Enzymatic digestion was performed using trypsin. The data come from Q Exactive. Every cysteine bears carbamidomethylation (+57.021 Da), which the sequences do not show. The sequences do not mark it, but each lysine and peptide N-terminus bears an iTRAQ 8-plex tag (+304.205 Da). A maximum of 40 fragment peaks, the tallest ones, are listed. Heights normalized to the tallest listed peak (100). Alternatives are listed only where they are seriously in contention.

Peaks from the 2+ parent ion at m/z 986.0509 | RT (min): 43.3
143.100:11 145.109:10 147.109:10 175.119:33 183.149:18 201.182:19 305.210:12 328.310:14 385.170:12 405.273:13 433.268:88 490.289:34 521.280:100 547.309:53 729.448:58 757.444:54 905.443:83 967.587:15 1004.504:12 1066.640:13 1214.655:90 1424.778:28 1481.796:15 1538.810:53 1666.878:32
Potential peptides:
1. QGGPIPIVPTADFQAR 99%
Modified residues: only the fixed ones; Theoretical neutral mass: 1970.0892 Da; Mass error: -1.0 ppm; Bond coverage: 8 of 15; Species: Ctenopharyngodon idella; Measured neutral mass: 1970.087 Da
Fragment matches: {"175.119": "y1", "521.280": "y4", "905.443": "y8", "1004.504": "y9", "1214.655": "y11", "1424.778": "y13", "1481.796": "y14", "1538.810": "y15", "433.268": "b1", "490.289": "b2", "547.309": "b3", "757.444": "b5", "967.587": "b7", "1066.640": "b8", "405.273": "a1", "729.448": "a5", "385.170": "int PTAD", "305.210": "tag ion"}